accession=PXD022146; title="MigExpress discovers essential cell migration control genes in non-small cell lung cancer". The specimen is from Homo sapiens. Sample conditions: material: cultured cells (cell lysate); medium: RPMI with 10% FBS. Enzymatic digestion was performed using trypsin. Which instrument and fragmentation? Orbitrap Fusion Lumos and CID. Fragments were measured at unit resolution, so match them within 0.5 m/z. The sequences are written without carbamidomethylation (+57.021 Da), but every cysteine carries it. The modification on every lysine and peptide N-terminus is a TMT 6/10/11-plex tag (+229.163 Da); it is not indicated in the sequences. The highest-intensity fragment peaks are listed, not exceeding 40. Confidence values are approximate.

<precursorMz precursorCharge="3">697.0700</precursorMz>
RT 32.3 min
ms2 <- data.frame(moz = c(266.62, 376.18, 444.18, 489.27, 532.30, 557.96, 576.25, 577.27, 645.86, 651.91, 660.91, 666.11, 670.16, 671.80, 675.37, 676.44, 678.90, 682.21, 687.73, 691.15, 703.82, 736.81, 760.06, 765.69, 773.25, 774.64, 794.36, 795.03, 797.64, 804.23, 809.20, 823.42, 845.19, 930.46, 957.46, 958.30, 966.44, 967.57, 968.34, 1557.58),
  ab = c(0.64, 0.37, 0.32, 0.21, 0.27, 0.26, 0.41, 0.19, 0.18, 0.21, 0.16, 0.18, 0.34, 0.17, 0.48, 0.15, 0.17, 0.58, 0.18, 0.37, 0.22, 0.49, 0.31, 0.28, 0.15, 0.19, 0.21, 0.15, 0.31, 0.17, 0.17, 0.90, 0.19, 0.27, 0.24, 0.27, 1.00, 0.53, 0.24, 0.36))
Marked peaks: 532.30 -> y2, 266.62 -> y2++, 774.64 -> y11++, 823.42 -> y12++, 444.18 -> b2, 773.25 -> b5, 557.96 -> b8++, 1557.58 -> b12, 958.30 -> b13++, 957.46 -> y6-H2O, 691.15 -> parent-H2O+++
Candidate: TLPTMNNLISQDKR (90%)
Elemental formula: C84[13C]8H159N23[15N]2O27S
Mass error: +5.5 ppm
Intensity explained: 32%
Cleavages seen: 6 of 13
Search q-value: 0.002
From protein: E3 ubiquitin-protein ligase RNF213 (RNF213, Q63HN8)
Protein positions: 4695-4708
Taxon: Homo sapiens
Measured neutral mass: 2088.188 Da